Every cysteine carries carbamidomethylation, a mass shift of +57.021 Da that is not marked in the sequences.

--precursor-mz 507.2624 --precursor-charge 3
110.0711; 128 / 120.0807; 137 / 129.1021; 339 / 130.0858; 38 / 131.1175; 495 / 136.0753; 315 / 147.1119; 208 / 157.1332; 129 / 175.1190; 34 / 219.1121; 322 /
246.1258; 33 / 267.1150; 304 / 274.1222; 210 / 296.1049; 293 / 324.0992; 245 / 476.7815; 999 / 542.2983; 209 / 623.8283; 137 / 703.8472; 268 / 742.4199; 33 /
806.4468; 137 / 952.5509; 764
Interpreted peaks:
ion	m/z
y1	147.1119
y6	742.4199
y8	952.5509
y8^2	476.7815
y9^2	542.2983
y10^2	623.8283
y11^2	703.8472
b2	274.1222
y1-H2O	129.1021
y1-NH3	130.0858
a2	246.1258
internal CY-CO	296.1049
internal CY	324.0992
imm(Y)	136.0753
Suggested sequence: LCYMPLLRNPDK
Estimated probability: 0.99
PTMs: only the fixed ones
Formula: C67H110N18O18S2
Theoretical neutral mass: 1518.7687 Da
Mass error: -2.2 ppm
Bond coverage: 6 of 11
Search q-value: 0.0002
Protein: Glutamate--tRNA ligase (gltX, Q88LF6)
Protein's organism: Pseudomonas putida
Measured neutral mass: 1518.765 Da

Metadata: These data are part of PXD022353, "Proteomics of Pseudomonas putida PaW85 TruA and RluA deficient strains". organism=Pseudomonas putida KT2440. Sample conditions: strain: PaW85 (KT2440 isogenic); material: whole cells; genotype: wild type; medium: M9 glucose + casamino acids; time: mid-log phase. Enzyme: trypsin. The data come from LTQ Orbitrap XL.